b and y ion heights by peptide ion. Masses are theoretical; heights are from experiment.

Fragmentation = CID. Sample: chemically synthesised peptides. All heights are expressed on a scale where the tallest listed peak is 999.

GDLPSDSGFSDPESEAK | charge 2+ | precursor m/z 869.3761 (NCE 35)
434.2245 20 y4
585.2515 20 b6
660.3199 290 y6
672.2835 30 b7
726.8099 999 y14^2
729.3050 20 b8
775.3469 90 y7
783.3519 170 y15^2
862.3788 10 y8
876.3734 20 b9
963.4054 30 b10
1009.4473 60 y9
1066.4688 120 y10
1078.4324 90 b11
1153.5007 110 y11
1268.5277 40 y12
1304.5277 20 b13
1355.5597 30 y13
1452.6125 50 y14
1520.6023 20 b15
1591.6394 10 b16

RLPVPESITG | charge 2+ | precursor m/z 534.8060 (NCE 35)
177.0870 100 y2
270.1924 20 b2
377.2031 20 y4
390.2242 20 b7^2
446.7662 270 b8^2
466.3136 420 b4
497.2900 999 b9^2
506.2457 30 y5
603.2985 360 y6
692.4090 30 b6
779.4410 50 b7
799.4196 20 y8
892.5251 340 b8

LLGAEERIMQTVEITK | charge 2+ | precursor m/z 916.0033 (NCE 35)
361.2445 154 y3
441.7558 77 b8^2
484.2766 154 b5
490.2871 230 y4
507.2761 77 b9^2
571.3054 154 b10^2
589.3555 154 y5
609.8474 154 y10^2
613.3192 154 b6
621.8292 384 b11^2
671.3634 154 b12^2
674.3687 461 y11^2
690.4033 307 y6
735.8847 384 b13^2
738.8900 77 y12^2
769.4203 538 b7
774.4085 230 y13^2
792.4267 230 b14^2
802.9193 615 y14^2
818.4618 230 y7
842.9506 692 b15^2
859.4613 999 y15^2
882.5043 307 b8
949.5023 230 y8
1013.5448 384 b9
1062.5863 230 y9
1141.6034 384 b10
1218.6875 154 y10
1242.6511 307 b11
1341.7195 538 b12
1347.7301 154 y11
1470.7621 615 b13
1583.8462 845 b14
1684.8938 230 b15

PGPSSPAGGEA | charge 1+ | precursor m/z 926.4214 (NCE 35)
333.1405 20 y4
339.1663 20 b4
404.1776 20 y5
426.1983 50 b5
501.2303 999 y6
523.2511 20 b6
588.2624 320 y7
594.2882 110 b7
651.3097 60 b8
675.2944 10 y8
708.3311 80 b9
772.3472 919 y9
829.3687 250 y10
837.3737 789 b10

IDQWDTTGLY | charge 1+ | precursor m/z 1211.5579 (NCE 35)
543.2562 40 b4
554.2820 20 y5
658.2831 50 b5
669.3090 30 y6
759.3308 50 b6
855.3883 60 y7
860.3785 120 b7
917.4000 260 b8
983.4469 20 y8
1030.4840 999 b9

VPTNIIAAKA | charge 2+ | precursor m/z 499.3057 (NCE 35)
197.1284 60 b2
218.1499 60 y2
289.1870 40 y3
298.1761 20 b3
360.2242 130 y4
401.2451 40 y8^2
412.2191 270 b4
449.7715 999 y9^2
454.7818 80 b9^2
473.3082 220 y5
525.3031 80 b5
586.3923 80 y6
638.3872 80 b6
700.4352 100 y7
709.4243 70 b7
780.4614 210 b8
801.4828 230 y8
898.5356 120 y9